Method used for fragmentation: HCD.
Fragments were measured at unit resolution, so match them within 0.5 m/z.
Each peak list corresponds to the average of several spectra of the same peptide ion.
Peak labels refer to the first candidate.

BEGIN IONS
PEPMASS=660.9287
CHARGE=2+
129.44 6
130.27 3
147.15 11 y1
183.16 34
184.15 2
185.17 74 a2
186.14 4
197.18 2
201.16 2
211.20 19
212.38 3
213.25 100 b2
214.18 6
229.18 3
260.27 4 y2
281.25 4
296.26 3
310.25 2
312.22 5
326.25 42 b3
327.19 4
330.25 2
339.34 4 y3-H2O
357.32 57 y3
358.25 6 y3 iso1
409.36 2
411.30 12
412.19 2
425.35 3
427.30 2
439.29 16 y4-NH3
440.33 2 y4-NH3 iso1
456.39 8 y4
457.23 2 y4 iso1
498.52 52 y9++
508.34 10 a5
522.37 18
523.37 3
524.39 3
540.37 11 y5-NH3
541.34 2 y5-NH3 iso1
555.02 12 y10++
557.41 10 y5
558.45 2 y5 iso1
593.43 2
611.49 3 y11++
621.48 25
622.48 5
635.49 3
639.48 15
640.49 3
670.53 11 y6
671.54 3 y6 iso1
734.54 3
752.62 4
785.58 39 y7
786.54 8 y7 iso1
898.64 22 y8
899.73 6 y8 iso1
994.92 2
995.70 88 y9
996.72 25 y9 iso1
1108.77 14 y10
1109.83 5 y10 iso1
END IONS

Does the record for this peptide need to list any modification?
No, there is none to report.

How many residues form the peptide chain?
The peptide has 12 residues.

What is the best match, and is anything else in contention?
VLLPLDITVPLK
How sure: 99%
Close rivals: nothing close

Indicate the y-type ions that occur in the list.
y1, y2, y3, y4, y5, y6, y7, y8, y9, y10 and y11.